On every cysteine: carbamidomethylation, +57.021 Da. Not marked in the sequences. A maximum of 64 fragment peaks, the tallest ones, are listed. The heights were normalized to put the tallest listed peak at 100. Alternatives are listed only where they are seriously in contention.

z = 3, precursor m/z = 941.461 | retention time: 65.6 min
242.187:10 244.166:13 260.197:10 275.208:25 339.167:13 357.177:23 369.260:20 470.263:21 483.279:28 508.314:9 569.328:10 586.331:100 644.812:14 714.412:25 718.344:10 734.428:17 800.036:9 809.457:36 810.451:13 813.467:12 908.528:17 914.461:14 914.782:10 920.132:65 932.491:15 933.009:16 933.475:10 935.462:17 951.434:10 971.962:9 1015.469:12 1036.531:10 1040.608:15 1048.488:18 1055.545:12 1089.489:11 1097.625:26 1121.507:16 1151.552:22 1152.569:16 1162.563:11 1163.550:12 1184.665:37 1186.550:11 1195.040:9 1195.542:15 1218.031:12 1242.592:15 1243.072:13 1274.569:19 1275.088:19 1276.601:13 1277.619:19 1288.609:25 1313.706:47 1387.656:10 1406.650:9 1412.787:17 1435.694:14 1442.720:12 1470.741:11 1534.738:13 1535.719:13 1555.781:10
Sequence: LVRPEVDVM[Oxidation]CTAFHDNEET[Formyl]FLKK
Chance of being right: 85%
Mods: oxidation on M9 and formylation on T19
Monoisotopic mass: 2821.3415 Da
Intensity explained: 26%
Backbone bonds with an ion: 11 of 22
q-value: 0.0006
Taxon: Homo sapiens
Precursor neutral mass: 2821.361 Da
Assignments: 275.208 [y2], 1036.531 [y8], 1151.552 [y9], 1288.609 [y10], 644.812 [y10++], 1435.694 [y11], 718.344 [y11++], 369.260 [b3], 809.457 [b7], 908.528 [b8], 1055.545 [b9], 1387.656 [b12], 1534.738 [b13], 1015.469 [b17++], 1218.031 [b20++], 1274.569 [b21++], 1470.741 [b13-CH4SO], 935.462 [precursor-H2O+++]

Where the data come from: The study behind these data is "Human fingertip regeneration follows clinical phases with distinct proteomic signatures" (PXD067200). Species sampled: Homo sapiens. Conditions of this sample: material: wound fluid; clinical group: fingertip amputation wound; treatment: silicone finger cap. Proteins were proteolysed with trypsin. The instrument used was Q Exactive HF.